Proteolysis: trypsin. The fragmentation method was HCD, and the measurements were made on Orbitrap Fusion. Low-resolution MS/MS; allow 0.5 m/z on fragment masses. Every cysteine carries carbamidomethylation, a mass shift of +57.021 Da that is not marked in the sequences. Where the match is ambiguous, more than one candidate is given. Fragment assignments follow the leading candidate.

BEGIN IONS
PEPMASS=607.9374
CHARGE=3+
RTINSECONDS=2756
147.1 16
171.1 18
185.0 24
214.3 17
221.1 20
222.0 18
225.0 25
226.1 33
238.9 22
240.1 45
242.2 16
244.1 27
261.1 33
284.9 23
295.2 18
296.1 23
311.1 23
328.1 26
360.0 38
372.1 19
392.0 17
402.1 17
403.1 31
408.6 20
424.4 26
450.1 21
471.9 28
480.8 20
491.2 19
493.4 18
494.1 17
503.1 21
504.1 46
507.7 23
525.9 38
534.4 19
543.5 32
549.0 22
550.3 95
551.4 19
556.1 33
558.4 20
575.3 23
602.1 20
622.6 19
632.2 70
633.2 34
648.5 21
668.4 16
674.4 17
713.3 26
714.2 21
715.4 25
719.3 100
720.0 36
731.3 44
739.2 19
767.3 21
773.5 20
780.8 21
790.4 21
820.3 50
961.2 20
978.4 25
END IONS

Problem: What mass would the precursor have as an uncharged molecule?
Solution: 1820.790 Da, obtained as 3 × (m/z − 1.00728).

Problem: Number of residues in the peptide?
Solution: 16 residues in total.

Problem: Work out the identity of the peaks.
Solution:
* 147.1 = y1 +K
* 261.1 = y2 +N
* 504.1 = y4 +NE
* 575.3 = y5 +A
* 632.2 = y6 +G
* 719.3 = y7 +S
* 820.3 = y8 +T
* 978.4 = y10 +GT
* 731.3 = b5
* 244.1 = y2-NH3
* 403.1 = b3-H2O
* 602.1 = precursor-H2O^3
* 633.2 = y6+i

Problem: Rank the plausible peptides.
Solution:
* EQYM(+15.99)YLGTTSGANENK [almost certain, 99%]

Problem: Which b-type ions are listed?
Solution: b5.

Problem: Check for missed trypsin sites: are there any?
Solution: No missed sites.

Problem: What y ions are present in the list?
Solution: y1, y2, y4, y5, y6, y7, y8 and y10.